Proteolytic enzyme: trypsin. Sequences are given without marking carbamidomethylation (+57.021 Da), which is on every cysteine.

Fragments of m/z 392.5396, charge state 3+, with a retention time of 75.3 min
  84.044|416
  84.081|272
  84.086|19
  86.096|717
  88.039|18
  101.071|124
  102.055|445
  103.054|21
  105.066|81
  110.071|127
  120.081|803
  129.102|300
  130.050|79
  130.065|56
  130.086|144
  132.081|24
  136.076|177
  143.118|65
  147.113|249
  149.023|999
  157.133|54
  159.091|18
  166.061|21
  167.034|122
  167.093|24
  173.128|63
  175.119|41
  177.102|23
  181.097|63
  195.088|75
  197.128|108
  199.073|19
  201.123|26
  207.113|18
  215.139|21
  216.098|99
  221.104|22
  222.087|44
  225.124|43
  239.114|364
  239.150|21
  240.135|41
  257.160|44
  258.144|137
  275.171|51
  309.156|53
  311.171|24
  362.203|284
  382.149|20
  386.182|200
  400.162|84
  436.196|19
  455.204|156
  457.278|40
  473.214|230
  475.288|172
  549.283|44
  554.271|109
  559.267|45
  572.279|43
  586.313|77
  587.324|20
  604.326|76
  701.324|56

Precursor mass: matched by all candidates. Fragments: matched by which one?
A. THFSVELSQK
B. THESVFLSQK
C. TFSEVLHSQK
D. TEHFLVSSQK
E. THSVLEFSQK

A, namely THFSVELSQK.

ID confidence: secure
Assignments:
84.04 Imm-E-H2O
84.08 Imm-K-NH3
86.10 Imm-L/I
101.07 Imm-Q
102.06 Imm-E
110.07 Imm-H
120.08 Imm-F
129.10 y1-H2O
130.09 y1-NH3
147.11 y1
173.13 internal LS-CO
201.12 internal LS
216.10 internal SQ
221.10 b2-H2O
239.11 b2
257.16 y2-H2O
258.14 y2-NH3
275.17 y2
362.20 y3
386.18 b3
455.20 b4-H2O
457.28 y4-H2O
473.21 b4
475.29 y4
554.27 b5-H2O
572.28 b5
586.31 y5-H2O
604.33 y5
701.32 b6